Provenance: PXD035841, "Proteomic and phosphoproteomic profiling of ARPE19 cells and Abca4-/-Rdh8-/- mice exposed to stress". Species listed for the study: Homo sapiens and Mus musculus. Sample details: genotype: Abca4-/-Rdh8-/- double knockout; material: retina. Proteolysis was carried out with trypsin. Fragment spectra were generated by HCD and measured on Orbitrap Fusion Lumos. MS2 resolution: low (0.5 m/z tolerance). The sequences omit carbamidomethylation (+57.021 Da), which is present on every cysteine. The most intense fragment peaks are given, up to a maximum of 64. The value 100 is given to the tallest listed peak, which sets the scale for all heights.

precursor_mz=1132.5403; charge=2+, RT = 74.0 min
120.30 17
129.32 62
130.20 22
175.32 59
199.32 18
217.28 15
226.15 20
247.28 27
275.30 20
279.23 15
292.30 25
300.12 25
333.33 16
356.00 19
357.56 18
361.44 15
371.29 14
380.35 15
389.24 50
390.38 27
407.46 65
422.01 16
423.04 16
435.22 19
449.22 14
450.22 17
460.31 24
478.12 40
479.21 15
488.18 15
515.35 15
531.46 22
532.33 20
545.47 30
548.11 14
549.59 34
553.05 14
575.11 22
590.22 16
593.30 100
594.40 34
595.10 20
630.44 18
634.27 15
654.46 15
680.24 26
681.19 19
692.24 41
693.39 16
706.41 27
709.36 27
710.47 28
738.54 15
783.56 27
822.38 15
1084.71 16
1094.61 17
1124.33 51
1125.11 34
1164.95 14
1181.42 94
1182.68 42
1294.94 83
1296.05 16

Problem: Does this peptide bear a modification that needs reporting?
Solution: No reportable modification.

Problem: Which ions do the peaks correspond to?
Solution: y1 at 175.32, y3 at 435.22, y4 at 549.59, y5 at 709.36, y6 at 822.38, b2 at 292.30, b3 at 407.46, b4 at 478.12, b5 at 593.30, b6 at 680.24, b10 at 1084.71, y4-H2O at 531.46, b2-NH3 at 275.30, b3-H2O at 389.24, b4-H2O at 460.31, a4 at 450.22, imm F at 120.30, b4 isotope at 479.21, b5 isotope at 594.40

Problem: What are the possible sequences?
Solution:
#1 KYDADSSGFISAAELCNFLR (confidence 99%)

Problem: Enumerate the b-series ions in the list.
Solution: b2, b3, b4, b5, b6 and b10.

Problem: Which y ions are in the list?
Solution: y1, y3, y4, y5 and y6.